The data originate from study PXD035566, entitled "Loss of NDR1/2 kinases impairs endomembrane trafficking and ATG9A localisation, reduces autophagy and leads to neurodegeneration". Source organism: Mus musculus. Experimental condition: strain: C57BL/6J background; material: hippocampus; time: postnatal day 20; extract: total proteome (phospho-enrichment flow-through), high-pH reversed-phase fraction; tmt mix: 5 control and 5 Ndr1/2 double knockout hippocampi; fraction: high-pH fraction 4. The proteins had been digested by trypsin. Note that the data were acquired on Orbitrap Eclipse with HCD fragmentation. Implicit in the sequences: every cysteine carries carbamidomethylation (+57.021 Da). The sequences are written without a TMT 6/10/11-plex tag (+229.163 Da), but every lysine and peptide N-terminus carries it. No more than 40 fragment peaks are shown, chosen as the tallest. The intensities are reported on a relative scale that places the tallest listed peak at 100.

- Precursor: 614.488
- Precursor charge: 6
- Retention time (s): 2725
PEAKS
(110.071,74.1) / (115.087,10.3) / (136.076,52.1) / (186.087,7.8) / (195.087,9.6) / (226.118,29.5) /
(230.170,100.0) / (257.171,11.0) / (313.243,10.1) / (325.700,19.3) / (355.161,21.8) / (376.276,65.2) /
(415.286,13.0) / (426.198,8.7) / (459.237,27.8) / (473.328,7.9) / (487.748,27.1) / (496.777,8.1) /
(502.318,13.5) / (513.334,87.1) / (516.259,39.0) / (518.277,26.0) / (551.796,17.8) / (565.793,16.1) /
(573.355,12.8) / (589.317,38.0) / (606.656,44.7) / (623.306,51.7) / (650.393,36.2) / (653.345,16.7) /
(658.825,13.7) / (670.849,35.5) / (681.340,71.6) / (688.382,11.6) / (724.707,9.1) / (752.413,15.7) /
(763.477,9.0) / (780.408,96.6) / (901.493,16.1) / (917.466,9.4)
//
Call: NSSYVHGGVDASGKPQEAVYGQNDIHHK (confident)
Modified residues: only the fixed ones
Theoretical neutral mass: 3680.8904 Da
Share of listed intensity explained: 95%
Backbone bonds with an ion: 18 of 27
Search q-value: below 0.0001
Protein's organism: Mus musculus
Neutral mass: 3680.884 Da
Order taken from the database: N1-S3, S12-K14, P15-E17, A18-V19, G21-Q22, N23-D24
Fragment matches:
mz,ion
110.071,imm(H)
136.076,imm(Y)
186.087,int(GQ)
195.087,int(HG)
226.118,int(PQ)
230.170,intact tag
257.171,y2++
325.700,y3++
355.161,int(PQE)
376.276,y1
415.286,int(GK)
426.198,int(PQEA)
459.237,b6++
487.748,b7++
496.777,y6++
502.318,int(SGK)
513.334,y2
516.259,b8++
518.277,b3
551.796,y7-H2O++
565.793,b9++
573.355,int(ASGK)
589.317,y8++
606.656,b14+++
623.306,b10++
650.393,y3
653.345,a4
658.825,b11++
670.849,y9++
681.340,b4
724.707,b17+++
752.413,a5
763.477,y4
780.408,b5
917.466,b6